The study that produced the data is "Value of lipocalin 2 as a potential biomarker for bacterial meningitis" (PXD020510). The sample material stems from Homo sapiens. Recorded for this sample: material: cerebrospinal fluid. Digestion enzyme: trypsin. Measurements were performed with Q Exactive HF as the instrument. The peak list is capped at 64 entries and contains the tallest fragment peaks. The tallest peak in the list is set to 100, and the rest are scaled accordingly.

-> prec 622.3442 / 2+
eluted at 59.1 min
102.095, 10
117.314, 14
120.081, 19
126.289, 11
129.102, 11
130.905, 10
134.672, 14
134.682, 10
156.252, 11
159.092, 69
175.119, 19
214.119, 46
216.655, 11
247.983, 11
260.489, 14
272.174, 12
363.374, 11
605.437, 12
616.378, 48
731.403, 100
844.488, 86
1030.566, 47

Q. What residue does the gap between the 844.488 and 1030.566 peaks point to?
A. The separation is 186.078, consistent with tryptophan (W) at residue mass 186.079.

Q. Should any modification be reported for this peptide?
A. None to report.

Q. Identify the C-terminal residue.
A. Arginine, i.e. R.

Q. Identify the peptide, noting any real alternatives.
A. VNWIDSIIQR - almost certain

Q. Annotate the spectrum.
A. immonium W 159.092, y1 175.119, b2 214.119, y5 616.378, y6 731.403, y7 844.488, y8 1030.566